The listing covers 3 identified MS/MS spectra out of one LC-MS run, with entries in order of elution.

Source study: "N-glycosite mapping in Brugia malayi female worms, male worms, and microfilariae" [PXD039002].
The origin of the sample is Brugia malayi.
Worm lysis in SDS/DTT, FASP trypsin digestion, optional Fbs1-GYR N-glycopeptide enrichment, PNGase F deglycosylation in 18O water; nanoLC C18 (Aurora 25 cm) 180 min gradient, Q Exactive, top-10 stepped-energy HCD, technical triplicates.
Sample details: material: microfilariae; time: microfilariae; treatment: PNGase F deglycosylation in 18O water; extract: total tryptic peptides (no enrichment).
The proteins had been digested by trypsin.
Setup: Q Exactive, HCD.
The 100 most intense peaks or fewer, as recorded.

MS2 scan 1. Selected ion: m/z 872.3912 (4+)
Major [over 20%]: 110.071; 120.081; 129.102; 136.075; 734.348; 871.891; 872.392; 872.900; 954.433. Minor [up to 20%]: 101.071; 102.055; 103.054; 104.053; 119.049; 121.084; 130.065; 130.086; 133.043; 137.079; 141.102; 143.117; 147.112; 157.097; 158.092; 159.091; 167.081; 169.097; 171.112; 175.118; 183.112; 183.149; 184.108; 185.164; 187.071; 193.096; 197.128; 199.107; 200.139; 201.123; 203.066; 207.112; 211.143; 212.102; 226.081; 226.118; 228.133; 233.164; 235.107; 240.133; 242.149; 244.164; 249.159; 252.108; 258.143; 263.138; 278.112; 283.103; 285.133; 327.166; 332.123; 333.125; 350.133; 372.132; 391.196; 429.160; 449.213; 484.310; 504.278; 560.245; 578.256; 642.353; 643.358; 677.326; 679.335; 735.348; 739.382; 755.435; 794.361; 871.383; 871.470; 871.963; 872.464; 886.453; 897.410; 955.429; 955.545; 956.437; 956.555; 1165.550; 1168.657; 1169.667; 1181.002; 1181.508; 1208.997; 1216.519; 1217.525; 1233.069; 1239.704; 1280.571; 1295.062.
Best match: SGIYNDPNC[Carbamidomethyl]PSDEDYVNHAVLAVGYGVENGMK with an M+2 precursor (confidence 85%)
Fragment assignments: 136.075: imm. Y | 871.891: precursor^4+ | 110.071: imm. H | 734.348: y7 | 129.102: y1-H2O | 954.433: y9 | 147.112: y1 | 258.143: b3 | 955.429: y9 iso1 | 228.133: int AVG | 449.213: y4 | 130.086: y1-NH3 | 897.410: y8 | 735.348: y7 iso1 | 578.256: y5 | 137.079: imm. Y iso1 | 133.043: imm. C(cam) | 1181.508: b21^2+ iso1 | 391.196: int IYN | 956.437: y9 iso2 | 102.055: imm. E | 677.326: y6 | 278.112: int GYG | 1216.519: b22^2+ | 240.133: b3-H2O | 560.245: y5-H2O | 1181.002: b21^2+ | 679.335: y19^3+ | 372.132: int PNC[Carbamidomethyl] | 429.160: int PSDE | 104.053: imm. M

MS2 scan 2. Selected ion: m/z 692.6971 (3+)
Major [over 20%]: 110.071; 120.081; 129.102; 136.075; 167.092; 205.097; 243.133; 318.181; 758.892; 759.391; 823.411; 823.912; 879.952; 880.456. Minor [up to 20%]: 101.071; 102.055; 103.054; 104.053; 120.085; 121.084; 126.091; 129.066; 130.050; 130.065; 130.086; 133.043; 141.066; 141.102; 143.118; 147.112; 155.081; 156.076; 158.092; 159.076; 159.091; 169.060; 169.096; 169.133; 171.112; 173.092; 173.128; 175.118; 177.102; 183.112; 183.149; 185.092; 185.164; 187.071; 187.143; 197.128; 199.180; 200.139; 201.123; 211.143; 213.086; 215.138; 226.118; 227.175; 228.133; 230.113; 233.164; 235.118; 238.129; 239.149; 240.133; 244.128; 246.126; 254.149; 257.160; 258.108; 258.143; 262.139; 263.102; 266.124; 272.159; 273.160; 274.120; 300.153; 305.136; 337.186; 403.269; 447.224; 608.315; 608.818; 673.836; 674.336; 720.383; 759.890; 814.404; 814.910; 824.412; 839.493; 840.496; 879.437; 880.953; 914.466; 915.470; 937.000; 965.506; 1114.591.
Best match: FGIIEGLMTTVH[Carbamidomethyl]ATTATQK (confidence 90%)
Fragment assignments: 120.081: imm. F | 110.071: imm. H | 129.102: y1-H2O | 823.912: y15^2+ iso1 | 823.411: y15^2+ | 879.952: y16^2+ | 758.892: y14^2+ | 880.456: y16^2+ iso1 | 318.181: b3 | 205.097: b2 | 759.391: y14^2+ iso1 | 147.112: y1 | 130.086: y1-NH3 | 102.055: imm. E | 300.153: int IEG | 824.412: y15^2+ iso2 | 104.053: imm. M | 258.143: y2-NH3 | 759.890: y14^2+ iso2 | 101.071: imm. Q | 880.953: y16^2+ iso2 | 914.466: y8 | 121.084: imm. F iso1 | 257.160: y2-H2O | 177.102: a2 | 673.836: y12^2+ | 674.336: y12^2+ iso1 | 608.315: y11^2+ | 447.224: int LMTT | 814.910: y15-H2O^2+ iso1 | 720.383: y7 | 1114.591: y10 | 915.470: y8 iso1 | 608.818: y11^2+ iso1 | 814.404: y15-H2O^2+

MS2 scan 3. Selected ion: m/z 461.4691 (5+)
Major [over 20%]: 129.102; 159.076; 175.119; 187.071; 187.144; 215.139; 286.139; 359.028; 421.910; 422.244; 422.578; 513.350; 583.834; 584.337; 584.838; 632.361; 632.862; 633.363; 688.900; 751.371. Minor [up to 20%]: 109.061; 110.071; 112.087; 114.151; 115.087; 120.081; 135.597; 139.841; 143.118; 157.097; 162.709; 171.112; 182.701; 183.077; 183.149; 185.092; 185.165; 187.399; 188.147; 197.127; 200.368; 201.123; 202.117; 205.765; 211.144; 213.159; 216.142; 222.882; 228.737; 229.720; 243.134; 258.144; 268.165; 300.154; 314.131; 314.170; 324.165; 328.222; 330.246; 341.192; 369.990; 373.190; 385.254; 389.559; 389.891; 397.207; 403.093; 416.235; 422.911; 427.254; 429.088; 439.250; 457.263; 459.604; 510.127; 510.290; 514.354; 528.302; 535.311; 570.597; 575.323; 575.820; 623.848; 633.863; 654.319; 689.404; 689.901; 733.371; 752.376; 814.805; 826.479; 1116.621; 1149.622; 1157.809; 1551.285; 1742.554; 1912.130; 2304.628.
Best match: TLLEALDAVIPPSRPTDKPLR with an M+1 precursor (confidence 99%)
Fragment assignments: 632.361: y11^2+ | 583.834: y10^2+ | 421.910: y11^3+ | 632.862: y11^2+ iso1 | 422.244: y11^3+ iso1 | 513.350: y4 | 584.337: y10^2+ iso1 | 187.144: a2 | 215.139: b2 | 175.119: y1 | 633.363: y11^2+ iso2 | 584.838: y10^2+ iso2 | 286.139: int DAV | 187.071: int DA | 688.900: y12^2+ | 159.076: int DA-CO | 422.578: y11^3+ iso2 | 514.354: y4 iso1 | 243.134: int LE | 654.319: int PSRPTD | 314.170: int LEA | 183.149: int IP-CO | 143.118: int AV-CO | 528.302: b5 | 826.479: y7 | 689.404: y12^2+ iso1 | 457.263: b4 | 422.911: y11^3+ iso3 | 112.087: imm. R-NH3 | 689.901: y12^2+ iso2 | 341.192: int PSR | 185.165: int VI-CO | 385.254: y3 | 510.290: b5-H2O | 328.222: b3 | 623.848: y11-NH3^2+ | 459.604: y12^3+ | 300.154: int ALD | 575.323: y10-NH3^2+ | 575.820: y10-NH3^2+ iso1 | 439.250: b4-H2O | 171.112: int AV | 633.863: y11^2+ iso3 | 211.144: int IP | 314.131: int PTD | 389.891: y10^3+ iso1 | 389.559: y10^3+ | 427.254: int LLEA | 216.142: b2 iso1 | 213.159: int VI | 535.311: y9^2+ | 197.127: b2-H2O | 188.147: a2 iso1 | 185.092: int PS | 157.097: int PS-CO